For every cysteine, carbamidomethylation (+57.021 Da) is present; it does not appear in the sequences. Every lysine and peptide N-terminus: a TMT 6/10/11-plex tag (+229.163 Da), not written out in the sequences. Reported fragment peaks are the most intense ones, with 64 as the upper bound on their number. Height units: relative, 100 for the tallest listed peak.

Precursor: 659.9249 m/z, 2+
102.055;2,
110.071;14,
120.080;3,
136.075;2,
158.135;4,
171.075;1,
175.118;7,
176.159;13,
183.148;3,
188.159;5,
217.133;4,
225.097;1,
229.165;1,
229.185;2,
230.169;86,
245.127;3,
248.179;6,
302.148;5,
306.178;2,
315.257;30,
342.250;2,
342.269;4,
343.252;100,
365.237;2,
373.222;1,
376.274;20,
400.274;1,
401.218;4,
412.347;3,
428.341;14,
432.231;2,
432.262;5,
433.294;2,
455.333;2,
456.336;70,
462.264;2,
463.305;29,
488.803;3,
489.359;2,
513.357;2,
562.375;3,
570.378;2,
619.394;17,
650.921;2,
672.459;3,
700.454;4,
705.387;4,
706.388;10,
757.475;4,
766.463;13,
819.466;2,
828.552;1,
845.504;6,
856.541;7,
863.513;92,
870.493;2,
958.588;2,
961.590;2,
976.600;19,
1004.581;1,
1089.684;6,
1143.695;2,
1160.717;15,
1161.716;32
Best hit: LLPFGVSK
Reliability: 0.99
Chemical formula: C58[13C]8H109N11[15N]2O14
Monoisotopic mass: 1317.8426 Da
Matched intensity: 77%
Taxon: Nematostella vectensis
Measured neutral mass: 1317.835 Da
Fragment annotation:
120.080  imm F
217.133  internal-PF-CO
230.169  tag ion
245.127  internal-PF
302.148  internal-PFG
315.257  a_1
343.252  b_1
376.274  y_1
401.218  internal-PFGV
428.341  a_2
432.262  y_6 2+
456.336  b_2
463.305  y_2
488.803  y_7 2+
562.375  y_3
619.394  y_4
650.921  precursor-H2O 2+
672.459  a_4
700.454  b_4
757.475  b_5
766.463  y_5
828.552  a_6
845.504  y_6-H2O
856.541  b_6
863.513  y_6
958.588  y_7-H2O
976.600  y_7

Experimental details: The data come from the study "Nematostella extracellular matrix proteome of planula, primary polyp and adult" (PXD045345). In terms of species, the sample is from Nematostella vectensis. The sample: material: decellularized mesoglea (extracellular matrix). Protease used: trypsin. Recorded on Q Exactive.